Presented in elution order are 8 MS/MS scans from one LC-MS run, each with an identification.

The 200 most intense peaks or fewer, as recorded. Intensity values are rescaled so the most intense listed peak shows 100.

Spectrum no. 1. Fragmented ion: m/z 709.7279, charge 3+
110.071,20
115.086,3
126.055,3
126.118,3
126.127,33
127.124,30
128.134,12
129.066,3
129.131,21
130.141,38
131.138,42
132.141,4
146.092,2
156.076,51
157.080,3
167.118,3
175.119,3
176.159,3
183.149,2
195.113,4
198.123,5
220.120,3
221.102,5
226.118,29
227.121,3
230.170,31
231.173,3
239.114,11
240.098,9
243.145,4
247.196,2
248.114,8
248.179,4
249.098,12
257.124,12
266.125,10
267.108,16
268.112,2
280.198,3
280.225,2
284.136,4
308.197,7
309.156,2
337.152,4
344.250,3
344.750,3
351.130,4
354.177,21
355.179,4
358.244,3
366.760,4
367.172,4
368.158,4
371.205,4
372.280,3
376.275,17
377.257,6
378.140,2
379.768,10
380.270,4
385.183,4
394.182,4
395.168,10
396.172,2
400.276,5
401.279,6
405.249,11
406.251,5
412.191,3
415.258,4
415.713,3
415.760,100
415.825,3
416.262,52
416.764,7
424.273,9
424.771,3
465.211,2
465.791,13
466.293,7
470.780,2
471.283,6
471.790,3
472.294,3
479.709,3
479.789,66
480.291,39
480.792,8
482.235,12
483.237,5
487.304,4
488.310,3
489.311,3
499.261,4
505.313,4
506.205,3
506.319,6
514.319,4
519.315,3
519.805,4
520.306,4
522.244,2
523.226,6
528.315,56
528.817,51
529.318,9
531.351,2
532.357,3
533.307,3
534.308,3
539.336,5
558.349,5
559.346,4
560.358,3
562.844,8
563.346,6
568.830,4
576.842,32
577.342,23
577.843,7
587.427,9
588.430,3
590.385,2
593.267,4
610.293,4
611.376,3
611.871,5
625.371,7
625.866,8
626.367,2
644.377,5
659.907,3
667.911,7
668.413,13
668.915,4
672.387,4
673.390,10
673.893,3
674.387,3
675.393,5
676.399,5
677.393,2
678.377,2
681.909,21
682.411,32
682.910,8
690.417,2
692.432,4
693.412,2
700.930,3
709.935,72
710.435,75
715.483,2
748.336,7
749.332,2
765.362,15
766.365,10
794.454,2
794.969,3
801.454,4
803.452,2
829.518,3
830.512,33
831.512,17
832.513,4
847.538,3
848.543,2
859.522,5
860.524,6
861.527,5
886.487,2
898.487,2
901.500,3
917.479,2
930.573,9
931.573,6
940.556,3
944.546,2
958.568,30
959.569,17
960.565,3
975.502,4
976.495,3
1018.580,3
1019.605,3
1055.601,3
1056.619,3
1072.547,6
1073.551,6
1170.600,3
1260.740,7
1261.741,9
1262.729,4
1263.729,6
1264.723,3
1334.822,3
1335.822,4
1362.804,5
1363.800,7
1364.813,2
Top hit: [TMT6plex]-K[TMT6plex]QDQPPPLPQQQQH [0.99]
Matched peaks: 415.760 is b3++, 479.789 is b4++, 528.315 is b5++, 416.262 is b3++ isotope, 156.076 is y1, 528.817 is b5++ isotope, 131.138 is reporter ion, 480.291 is b4++ isotope, 130.141 is reporter ion, 830.512 is b3, 126.127 is reporter ion, 682.411 is b8++ isotope, 576.842 is b6++, 230.170 is tag ion, 958.568 is b4, 127.124 is reporter ion, 226.118 is int. QP, 577.342 is b6++ isotope, 129.131 is reporter ion, 681.909 is b8++, 354.177 is int. PQQ, 110.071 is immonium H, 831.512 is b3 isotope, 959.569 is b4 isotope, 267.108 is y2-NH3, 765.362 is y6, 128.134 is reporter ion, 257.124 is int. QQ, 482.235 is int. PQQQ, 405.249 is int. PPPL, 673.390 is b8-NH3++, 395.168 is y3-NH3, 766.365 is y6 isotope, 266.125 is y2-H2O, 930.573 is a4, 529.318 is b5++ 2nd isotope, 587.427 is b1, 480.792 is b4++ 2nd isotope, 682.910 is b8++ 2nd isotope, 416.764 is b3++ 2nd isotope, 308.197 is int. PPL, 577.843 is b6++ 2nd isotope, 625.371 is b7++, 748.336 is y6-NH3, 1363.800 is b8 isotope, 1072.547 is y9, 931.573 is a4 isotope, 1073.551 is y9 isotope, 523.226 is y4-NH3, 406.251 is int. PPPL isotope, 198.123 is int. QP-CO, 483.237 is int. PQQQ isotope, 1362.804 is b8, 832.513 is b3 2nd isotope, 355.179 is int. PQQ isotope, 519.805 is b5-NH3++, 520.306 is b5-NH3++ isotope, 1335.822 is a8 isotope, 195.113 is int. PP, 610.293 is int. PQQQQ, 385.183 is int. QQQ, 284.136 is y2, 132.141 is reporter ion isotope, 394.182 is y3-H2O, 975.502 is y8, 157.080 is y1 isotope, 588.430 is b1 isotope, 167.118 is int. PP-CO, 533.307 is int. PPLPQ, 358.244 is b2++, 519.315 is b5-H2O++, 673.893 is b8-NH3++ isotope, 412.191 is y3, 1334.822 is a8, 960.565 is b4 2nd isotope, 231.173 is tag ion isotope, 227.121 is int. QP isotope, 126.118 is reporter ion, 940.556 is b4-H2O, 470.780 is b4-H2O++, 268.112 is y2-NH3 isotope, 715.483 is b2, 1364.813 is b8 2nd isotope, 396.172 is y3-NH3 isotope, 522.244 is y4-H2O

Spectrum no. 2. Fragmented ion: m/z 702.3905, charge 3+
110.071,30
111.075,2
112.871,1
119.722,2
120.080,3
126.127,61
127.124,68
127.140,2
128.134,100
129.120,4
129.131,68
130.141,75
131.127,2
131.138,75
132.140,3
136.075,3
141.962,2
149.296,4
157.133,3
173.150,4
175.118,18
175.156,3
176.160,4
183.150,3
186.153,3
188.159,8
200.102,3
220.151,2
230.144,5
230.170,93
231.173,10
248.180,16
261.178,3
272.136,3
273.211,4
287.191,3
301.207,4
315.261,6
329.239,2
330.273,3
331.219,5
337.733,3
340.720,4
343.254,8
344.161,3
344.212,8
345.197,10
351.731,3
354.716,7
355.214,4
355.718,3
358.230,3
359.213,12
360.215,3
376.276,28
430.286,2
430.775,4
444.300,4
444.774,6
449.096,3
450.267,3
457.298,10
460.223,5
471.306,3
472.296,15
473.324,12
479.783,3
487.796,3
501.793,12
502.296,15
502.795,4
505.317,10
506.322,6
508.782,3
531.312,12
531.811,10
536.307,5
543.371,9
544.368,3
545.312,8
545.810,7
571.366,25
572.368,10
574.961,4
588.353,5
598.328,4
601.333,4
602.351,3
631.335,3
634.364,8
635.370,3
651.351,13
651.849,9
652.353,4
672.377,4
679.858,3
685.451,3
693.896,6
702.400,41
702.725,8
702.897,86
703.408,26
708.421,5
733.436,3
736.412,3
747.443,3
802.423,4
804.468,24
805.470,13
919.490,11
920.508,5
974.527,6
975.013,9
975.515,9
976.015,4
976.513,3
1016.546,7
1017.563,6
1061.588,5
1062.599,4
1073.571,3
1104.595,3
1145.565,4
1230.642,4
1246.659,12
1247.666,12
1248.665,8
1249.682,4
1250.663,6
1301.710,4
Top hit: [TMT6plex]-DK[TMT6plex]WNSPN[Deamidated]GLEEK[TMT6plex] [0.99]
Matched peaks: 128.134 is reporter ion, 230.170 is tag ion, 130.141 is reporter ion, 131.138 is reporter ion, 129.131 is reporter ion, 127.124 is reporter ion, 126.127 is reporter ion, 376.276 is y1, 804.468 is y5, 502.296 is b4++ isotope, 651.351 is b7++, 805.470 is y5 isotope, 501.793 is b4++, 919.490 is y6, 505.317 is y2, 231.173 is tag ion isotope, 345.197 is b1, 651.849 is b7++ isotope, 545.312 is b5++, 634.364 is y3, 545.810 is b5++ isotope, 1016.546 is y7, 506.322 is y2 isotope, 444.774 is b3++, 536.307 is b5-H2O++, 652.353 is b7++ 2nd isotope, 1301.710 is b7, 502.795 is b4++ 2nd isotope, 747.443 is y4, 508.782 is y7++, 679.858 is b8++, 351.731 is b2++, 635.370 is y3 isotope, 736.412 is b9++, 132.140 is reporter ion isotope, 127.140 is reporter ion

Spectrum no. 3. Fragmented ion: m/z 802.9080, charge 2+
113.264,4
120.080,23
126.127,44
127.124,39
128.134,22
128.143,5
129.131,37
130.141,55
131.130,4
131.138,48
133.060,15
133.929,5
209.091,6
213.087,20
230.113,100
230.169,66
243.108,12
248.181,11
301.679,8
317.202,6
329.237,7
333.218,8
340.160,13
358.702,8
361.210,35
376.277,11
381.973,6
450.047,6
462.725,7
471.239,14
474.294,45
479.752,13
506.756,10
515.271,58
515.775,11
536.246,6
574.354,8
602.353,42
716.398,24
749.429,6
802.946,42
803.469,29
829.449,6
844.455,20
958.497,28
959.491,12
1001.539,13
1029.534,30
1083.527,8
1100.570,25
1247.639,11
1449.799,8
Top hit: [TMT6plex]-MIQNQNAAFQPN [0.99]
Matched peaks: 230.113 is y2, 230.169 is tag ion, 130.141 is reporter ion, 131.138 is reporter ion, 474.294 is b2, 126.127 is reporter ion, 602.353 is b3, 127.124 is reporter ion, 129.131 is reporter ion, 361.210 is b1, 1029.534 is b7, 958.497 is b6, 1100.570 is b8, 716.398 is b4, 120.080 is immonium F, 128.134 is reporter ion, 213.087 is y2-NH3, 844.455 is b5, 133.060 is y1, 1001.539 is a7, 340.160 is y3-H2O, 243.108 is int. QN, 1247.639 is b9, 333.218 is a1, 574.354 is a3

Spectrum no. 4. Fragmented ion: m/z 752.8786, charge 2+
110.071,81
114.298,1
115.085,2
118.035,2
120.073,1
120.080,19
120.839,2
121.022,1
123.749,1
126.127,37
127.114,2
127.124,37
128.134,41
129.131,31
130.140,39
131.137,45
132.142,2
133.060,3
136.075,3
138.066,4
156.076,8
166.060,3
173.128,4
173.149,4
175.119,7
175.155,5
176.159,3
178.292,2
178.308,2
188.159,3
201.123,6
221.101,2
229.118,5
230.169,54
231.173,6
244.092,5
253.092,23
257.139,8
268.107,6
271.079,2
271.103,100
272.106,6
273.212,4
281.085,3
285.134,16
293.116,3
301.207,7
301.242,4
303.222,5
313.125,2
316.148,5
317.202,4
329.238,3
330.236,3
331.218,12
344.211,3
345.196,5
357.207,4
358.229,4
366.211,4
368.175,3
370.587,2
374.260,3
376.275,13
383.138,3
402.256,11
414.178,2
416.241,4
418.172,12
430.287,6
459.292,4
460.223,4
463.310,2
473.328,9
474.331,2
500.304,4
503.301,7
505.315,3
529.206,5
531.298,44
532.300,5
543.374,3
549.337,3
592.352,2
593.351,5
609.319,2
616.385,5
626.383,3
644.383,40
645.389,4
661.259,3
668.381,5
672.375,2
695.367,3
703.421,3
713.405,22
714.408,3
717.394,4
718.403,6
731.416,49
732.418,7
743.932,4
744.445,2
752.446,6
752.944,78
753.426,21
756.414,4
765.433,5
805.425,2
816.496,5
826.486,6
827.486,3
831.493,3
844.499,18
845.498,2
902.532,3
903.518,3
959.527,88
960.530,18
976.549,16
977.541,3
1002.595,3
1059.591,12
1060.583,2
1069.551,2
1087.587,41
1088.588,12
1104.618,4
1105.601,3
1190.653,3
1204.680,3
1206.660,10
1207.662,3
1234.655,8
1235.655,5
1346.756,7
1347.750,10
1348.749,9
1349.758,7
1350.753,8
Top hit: [TMT6plex]-TAELSLDQFHD [0.99]
Matched peaks: 271.103 is y2, 959.527 is b7, 110.071 is immonium H, 230.169 is tag ion, 731.416 is b5, 131.137 is reporter ion, 531.298 is b3, 1087.587 is b8, 128.134 is reporter ion, 644.383 is b4, 130.140 is reporter ion, 127.124 is reporter ion, 126.127 is reporter ion, 129.131 is reporter ion, 253.092 is y2-H2O, 713.405 is b5-H2O, 120.080 is immonium F, 960.530 is b7 isotope, 844.499 is b6, 285.134 is int. FH, 1059.591 is a8, 331.218 is b1, 418.172 is y3, 1088.588 is b8 isotope, 402.256 is b2, 1206.660 is a9, 1234.655 is b9, 257.139 is int. FH-CO, 503.301 is a3, 732.418 is b5 isotope, 231.173 is tag ion isotope, 826.486 is b6-H2O, 201.123 is int. LS, 272.106 is y2 isotope, 244.092 is int. DQ, 529.206 is y4-NH3, 303.222 is a1, 229.118 is int. LD, 532.300 is b3 isotope, 1235.655 is b9 isotope, 316.148 is int. SLD, 616.385 is a4, 645.389 is b4 isotope, 173.128 is int. LS-CO, 374.260 is a2, 703.421 is a5, 714.408 is b5-H2O isotope, 1207.662 is a9 isotope, 661.259 is y5, 827.486 is b6-H2O isotope, 845.498 is b6 isotope, 132.142 is reporter ion isotope

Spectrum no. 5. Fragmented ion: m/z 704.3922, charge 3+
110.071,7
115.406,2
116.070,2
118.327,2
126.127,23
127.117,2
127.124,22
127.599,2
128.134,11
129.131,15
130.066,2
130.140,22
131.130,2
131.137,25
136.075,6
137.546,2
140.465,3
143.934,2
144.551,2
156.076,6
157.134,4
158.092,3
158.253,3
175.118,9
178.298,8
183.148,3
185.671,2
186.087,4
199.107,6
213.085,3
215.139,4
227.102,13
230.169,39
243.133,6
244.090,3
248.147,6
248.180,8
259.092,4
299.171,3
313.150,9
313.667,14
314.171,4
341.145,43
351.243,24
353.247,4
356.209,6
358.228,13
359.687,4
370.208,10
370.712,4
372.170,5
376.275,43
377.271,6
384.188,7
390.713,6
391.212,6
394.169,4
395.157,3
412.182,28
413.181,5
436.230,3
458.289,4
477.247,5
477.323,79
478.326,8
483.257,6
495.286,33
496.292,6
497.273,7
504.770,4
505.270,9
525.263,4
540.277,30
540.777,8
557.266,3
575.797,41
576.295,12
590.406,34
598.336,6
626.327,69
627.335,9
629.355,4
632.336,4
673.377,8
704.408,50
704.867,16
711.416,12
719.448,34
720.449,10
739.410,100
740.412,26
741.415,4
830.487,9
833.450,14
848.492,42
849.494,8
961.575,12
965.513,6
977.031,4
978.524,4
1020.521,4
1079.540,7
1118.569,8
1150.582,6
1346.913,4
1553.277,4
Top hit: [TMT6plex]-QHMIPENALEEITK[TMT6plex] [0.99]
Matched peaks: 739.410 is b4, 477.323 is y2, 626.327 is b3, 376.275 is y1, 341.145 is int. PEN, 848.492 is y5, 575.797 is b8++, 230.169 is tag ion, 719.448 is y4, 590.406 is y3, 495.286 is b2, 540.277 is b7++, 412.182 is int. PENA, 740.412 is b4 isotope, 131.137 is reporter ion, 126.127 is reporter ion, 130.140 is reporter ion, 127.124 is reporter ion, 129.131 is reporter ion, 313.667 is b3++, 227.102 is int. PE, 358.228 is b1, 711.416 is a4, 576.295 is b8++ isotope, 961.575 is y6, 128.134 is reporter ion, 370.208 is b4++, 720.449 is y4 isotope, 627.335 is b3 isotope, 830.487 is y5-H2O, 540.777 is b7++ isotope, 478.326 is y2 isotope, 849.494 is y5 isotope, 110.071 is immonium H, 1079.540 is b7, 199.107 is int. PE-CO, 496.292 is b2 isotope, 598.336 is a3, 1150.582 is b8, 243.133 is int. LE, 248.147 is b2++, 965.513 is b6, 483.257 is b6++, 525.263 is int. PENAL, 370.712 is b4++ isotope, 632.336 is b9++, 314.171 is int. ALE, 186.087 is int. NA, 215.139 is int. IT, 741.415 is b4 2nd isotope, 259.092 is int. EE, 158.092 is int. NA-CO, 299.171 is int. NAL, 244.090 is int. EN, 131.130 is reporter ion

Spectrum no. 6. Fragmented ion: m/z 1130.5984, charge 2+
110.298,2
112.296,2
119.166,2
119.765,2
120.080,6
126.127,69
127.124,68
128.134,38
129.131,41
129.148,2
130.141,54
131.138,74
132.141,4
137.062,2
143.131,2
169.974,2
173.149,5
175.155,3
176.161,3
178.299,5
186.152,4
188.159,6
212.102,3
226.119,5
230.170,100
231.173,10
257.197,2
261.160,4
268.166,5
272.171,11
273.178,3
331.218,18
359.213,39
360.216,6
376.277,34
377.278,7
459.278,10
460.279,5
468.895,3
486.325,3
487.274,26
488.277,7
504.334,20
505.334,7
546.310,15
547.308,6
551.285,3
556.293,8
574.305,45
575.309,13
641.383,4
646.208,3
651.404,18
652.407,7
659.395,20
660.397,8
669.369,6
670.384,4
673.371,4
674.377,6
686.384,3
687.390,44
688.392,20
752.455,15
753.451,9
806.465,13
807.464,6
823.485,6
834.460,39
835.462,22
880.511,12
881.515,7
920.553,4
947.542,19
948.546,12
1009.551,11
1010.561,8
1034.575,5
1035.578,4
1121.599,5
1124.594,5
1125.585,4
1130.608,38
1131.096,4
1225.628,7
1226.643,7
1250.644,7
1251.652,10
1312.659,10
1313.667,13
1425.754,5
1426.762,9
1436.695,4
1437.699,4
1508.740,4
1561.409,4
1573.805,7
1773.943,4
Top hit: [TMT6plex]-EQSLFLSTDEGATFQK[TMT6plex] isolated at M+1 [0.99]
Matched peaks: 230.170 is tag ion, 131.138 is reporter ion, 126.127 is reporter ion, 127.124 is reporter ion, 130.141 is reporter ion, 574.305 is b3, 687.390 is b4, 129.131 is reporter ion, 359.213 is b1, 834.460 is b5, 128.134 is reporter ion, 376.277 is y1, 487.274 is b2, 835.462 is b5 isotope, 659.395 is a4, 504.334 is y2, 688.392 is b4 isotope, 947.542 is b6, 651.404 is y3, 331.218 is a1, 546.310 is a3, 752.455 is y4, 575.309 is b3 isotope, 1313.667 is y10 isotope, 806.465 is y5-NH3, 948.546 is b6 isotope, 880.511 is y6, 1009.551 is y7, 459.278 is a2, 1251.652 is b9 isotope, 1312.659 is y10, 231.173 is tag ion isotope, 1426.762 is y11 isotope, 660.397 is a4 isotope, 556.293 is b3-H2O, 1010.561 is y7 isotope, 1250.644 is b9, 505.334 is y2 isotope, 881.515 is y6 isotope, 652.407 is y3 isotope, 488.277 is b2 isotope, 377.278 is y1 isotope, 1225.628 is y9, 823.485 is y5, 807.464 is y5-NH3 isotope, 360.216 is b1 isotope, 120.080 is immonium F, 1425.754 is y11, 1121.599 is precursor-NH3++, 1034.575 is b7, 1124.594 is y8, 460.279 is a2 isotope, 132.141 is reporter ion isotope, 1035.578 is b7 isotope, 261.160 is int. LF, 486.325 is y2-H2O

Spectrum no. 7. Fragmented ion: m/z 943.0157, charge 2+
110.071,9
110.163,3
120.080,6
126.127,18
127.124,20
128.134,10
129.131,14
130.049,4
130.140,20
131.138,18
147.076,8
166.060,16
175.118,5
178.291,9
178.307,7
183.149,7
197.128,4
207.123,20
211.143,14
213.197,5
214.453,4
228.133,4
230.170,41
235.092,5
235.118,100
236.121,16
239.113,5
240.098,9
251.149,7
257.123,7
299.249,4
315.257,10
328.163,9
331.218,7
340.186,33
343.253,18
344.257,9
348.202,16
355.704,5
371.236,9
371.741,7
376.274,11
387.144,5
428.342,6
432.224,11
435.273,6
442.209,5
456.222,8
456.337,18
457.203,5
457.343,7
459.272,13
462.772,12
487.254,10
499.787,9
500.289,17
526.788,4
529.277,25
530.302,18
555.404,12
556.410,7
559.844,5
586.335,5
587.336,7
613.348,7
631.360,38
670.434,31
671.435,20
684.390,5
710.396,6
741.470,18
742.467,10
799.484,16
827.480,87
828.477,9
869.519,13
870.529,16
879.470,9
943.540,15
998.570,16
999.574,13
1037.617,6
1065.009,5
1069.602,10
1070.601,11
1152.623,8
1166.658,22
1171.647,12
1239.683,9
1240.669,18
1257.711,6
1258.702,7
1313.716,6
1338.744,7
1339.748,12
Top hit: [TMT6plex]-IIVDAQEATSVPHIY [0.99]
Matched peaks: 230.170 is tag ion, 670.434 is b4, 529.277 is y4, 127.124 is reporter ion, 671.435 is b4 isotope, 130.140 is reporter ion, 1240.669 is b10-NH3, 131.138 is reporter ion, 126.127 is reporter ion, 741.470 is b5, 456.337 is b2, 343.253 is b1, 998.570 is b7, 348.202 is int. PHI, 129.131 is reporter ion, 869.519 is b6, 999.574 is b7 isotope, 555.404 is b3, 1070.601 is b8 isotope, 432.224 is y3, 1069.602 is b8, 128.134 is reporter ion, 742.467 is b5 isotope, 315.257 is a1, 110.071 is immonium H, 344.257 is b1 isotope, 1239.683 is b10-H2O, 457.343 is b2 isotope, 1338.744 is b11-H2O, 556.410 is b3 isotope, 428.342 is a2

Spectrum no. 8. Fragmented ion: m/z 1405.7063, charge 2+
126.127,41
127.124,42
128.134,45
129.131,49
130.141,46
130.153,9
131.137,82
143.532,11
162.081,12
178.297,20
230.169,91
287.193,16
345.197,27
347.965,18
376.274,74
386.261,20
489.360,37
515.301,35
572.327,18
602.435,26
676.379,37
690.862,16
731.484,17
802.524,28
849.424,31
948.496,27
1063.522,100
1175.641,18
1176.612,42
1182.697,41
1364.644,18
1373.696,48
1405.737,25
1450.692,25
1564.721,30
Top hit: [TMT6plex]-GVEGSW[Trp->Kynurenin]VDIC[Carbamidomethyl]NNPAM[Oxidation]EAEILK[TMT6plex] [0.85]
Matched peaks: 1063.522 is b8, 230.169 is tag ion, 131.137 is reporter ion, 376.274 is y1, 129.131 is reporter ion, 130.141 is reporter ion, 128.134 is reporter ion, 127.124 is reporter ion, 1176.612 is b9, 1182.697 is y9-CH4SO, 126.127 is reporter ion, 489.360 is y2, 515.301 is b3, 849.424 is b6, 1564.721 is b12, 802.524 is y5, 948.496 is b7, 602.435 is y3, 1450.692 is b11, 386.261 is b2, 572.327 is b4, 731.484 is y4, 287.193 is b1

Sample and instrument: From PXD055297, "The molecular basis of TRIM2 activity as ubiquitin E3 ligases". Organisms in this study: Homo sapiens and Mus musculus. The sample: method: TMT isobaric labelling, high pH reversed-phase fractionation, nanoLC-MS/MS DDA; fraction: fraction 11. The protease here was trypsin. Precursors were fragmented using HCD.